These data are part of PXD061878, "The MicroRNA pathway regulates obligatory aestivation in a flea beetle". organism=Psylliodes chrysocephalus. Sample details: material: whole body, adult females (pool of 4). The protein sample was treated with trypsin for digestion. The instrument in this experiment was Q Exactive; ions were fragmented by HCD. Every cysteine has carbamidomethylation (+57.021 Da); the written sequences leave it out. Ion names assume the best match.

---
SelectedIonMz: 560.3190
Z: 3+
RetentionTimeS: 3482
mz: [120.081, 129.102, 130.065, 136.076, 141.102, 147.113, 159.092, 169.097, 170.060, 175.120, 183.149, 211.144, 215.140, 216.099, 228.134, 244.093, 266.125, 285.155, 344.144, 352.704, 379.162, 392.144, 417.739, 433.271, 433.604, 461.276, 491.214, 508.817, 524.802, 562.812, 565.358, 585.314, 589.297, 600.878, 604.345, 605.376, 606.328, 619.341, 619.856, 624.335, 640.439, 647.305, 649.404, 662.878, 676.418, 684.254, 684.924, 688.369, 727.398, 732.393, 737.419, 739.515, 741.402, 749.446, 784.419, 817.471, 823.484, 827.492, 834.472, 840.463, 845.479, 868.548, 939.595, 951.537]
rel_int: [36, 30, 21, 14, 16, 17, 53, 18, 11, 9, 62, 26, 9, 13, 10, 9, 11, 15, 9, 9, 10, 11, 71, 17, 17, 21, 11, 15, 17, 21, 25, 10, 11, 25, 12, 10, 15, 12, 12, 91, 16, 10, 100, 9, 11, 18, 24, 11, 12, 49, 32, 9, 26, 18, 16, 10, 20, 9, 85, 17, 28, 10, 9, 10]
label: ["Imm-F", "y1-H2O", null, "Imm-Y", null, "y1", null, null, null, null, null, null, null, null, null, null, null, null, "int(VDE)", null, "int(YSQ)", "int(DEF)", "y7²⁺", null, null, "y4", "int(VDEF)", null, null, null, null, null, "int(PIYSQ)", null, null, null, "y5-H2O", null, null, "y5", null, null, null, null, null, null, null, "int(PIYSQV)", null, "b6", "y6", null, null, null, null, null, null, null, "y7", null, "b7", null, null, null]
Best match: LKVDEFLPIYSQVK [99%]
Mods: none | Chemical formula: C80H127N17O22 | Theoretical neutral mass: 1677.9342 Da | Cleavages seen: 6 of 13 | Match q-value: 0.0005 | Source protein: Myosin light chain alkali (PSYICH_LOCUS12988, A0A9P0GK47) | Residues: 62-75 | Protein's organism: Psylliodes chrysocephalus | Order taken from the database: L1-F6, S11-V13